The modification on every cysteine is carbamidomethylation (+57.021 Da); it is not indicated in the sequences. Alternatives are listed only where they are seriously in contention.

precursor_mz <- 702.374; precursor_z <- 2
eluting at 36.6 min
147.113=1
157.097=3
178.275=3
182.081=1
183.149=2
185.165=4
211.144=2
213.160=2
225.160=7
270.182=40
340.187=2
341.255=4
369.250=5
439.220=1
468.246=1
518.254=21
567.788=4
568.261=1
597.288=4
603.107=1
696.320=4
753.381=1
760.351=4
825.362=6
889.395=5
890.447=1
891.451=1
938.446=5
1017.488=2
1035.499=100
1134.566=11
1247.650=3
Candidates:
1. GVIVPLEQEYEK	99%
Modified residues: none
Elemental formula: C64H102N14O21
Theoretical neutral mass: 1402.7344 Da
Share of listed intensity explained: 92%
Backbone bonds with an ion: 9 of 11
Precursor neutral mass: 1402.733 Da
Order not shown by the fragments: G1-V2, Y10-E11
Marked peaks:
- y1 +K, 147.113
- y3 +YE, 439.220
- y4 +E, 568.261
- y5 +Q, 696.320
- y6 +E, 825.362
- y7 +L, 938.446
- y8 +P, 1035.499
- y8++, 518.254
- y9 +V, 1134.566
- y9++, 567.788
- y10 +I, 1247.650
- b2 +GV, 157.097
- b3 +I, 270.182
- b4 +V, 369.250
- y8-H2O, 1017.488
- a4, 341.255
- int(PL-CO), 183.149
- int(VI-CO), 185.165
- int(PL), 211.144
- int(VI), 213.160
- int(PLE), 340.187
- int(PLEQ), 468.246
- int(PLEQE), 597.288
- int(PLEQEY), 760.351

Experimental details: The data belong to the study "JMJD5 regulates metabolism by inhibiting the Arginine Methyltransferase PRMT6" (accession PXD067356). Species in the dataset: Homo sapiens and Mus musculus. Sample conditions: genotype: JMJD5 catalytically dead mutant. Digest: trypsin. Spectra from Orbitrap Fusion Lumos, fragmentation method HCD.